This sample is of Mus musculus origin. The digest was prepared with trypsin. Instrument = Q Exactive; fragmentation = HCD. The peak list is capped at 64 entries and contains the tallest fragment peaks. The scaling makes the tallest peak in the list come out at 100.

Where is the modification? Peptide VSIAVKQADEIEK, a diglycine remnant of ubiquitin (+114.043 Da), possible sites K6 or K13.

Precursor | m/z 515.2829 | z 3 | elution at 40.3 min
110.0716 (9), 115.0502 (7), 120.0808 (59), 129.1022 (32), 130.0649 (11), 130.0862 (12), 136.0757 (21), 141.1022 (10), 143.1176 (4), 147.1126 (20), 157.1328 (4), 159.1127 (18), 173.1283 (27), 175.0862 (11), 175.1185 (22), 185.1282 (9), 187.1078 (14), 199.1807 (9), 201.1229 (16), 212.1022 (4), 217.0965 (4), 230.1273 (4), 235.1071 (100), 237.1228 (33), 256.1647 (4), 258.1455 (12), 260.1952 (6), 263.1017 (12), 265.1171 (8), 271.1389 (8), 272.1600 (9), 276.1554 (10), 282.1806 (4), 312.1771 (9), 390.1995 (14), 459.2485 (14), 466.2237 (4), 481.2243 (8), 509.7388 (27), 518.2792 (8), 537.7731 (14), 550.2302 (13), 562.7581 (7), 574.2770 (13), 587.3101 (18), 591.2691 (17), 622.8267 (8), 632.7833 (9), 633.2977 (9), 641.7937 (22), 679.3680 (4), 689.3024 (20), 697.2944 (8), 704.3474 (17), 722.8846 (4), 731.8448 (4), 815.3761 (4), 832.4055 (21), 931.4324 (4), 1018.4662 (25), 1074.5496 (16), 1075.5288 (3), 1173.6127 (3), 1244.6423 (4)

For y1 at 147.1126, y6 at 704.3474 and y7 at 832.4055, K6 gives a match and placement on K13 gives none. The modification sits at K6, so the peptide is VSIAVK(+114.04)QADEIEK.

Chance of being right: 99%
What each peak is: y1 +K at 147.1126, y2 +E at 276.1554, y4 +EI at 518.2792, y5 +D at 633.2977, y6 +A at 704.3474, y7 +Q at 832.4055, y8 +K(+114.04) at 1074.5496, y8(2+) at 537.7731, y9 +V at 1173.6127, y9(2+) at 587.3101, y10 +A at 1244.6423, y10(2+) at 622.8267, y11(2+) +I at 679.3680, y12(2+) +S at 722.8846, b2 +VS at 187.1078, y1-H2O at 129.1022, y1-NH3 at 130.0862, y2-H2O at 258.1455, y7-NH3 at 815.3761, b3-H2O at 282.1806, a2 at 159.1127, internal-SIA at 272.1600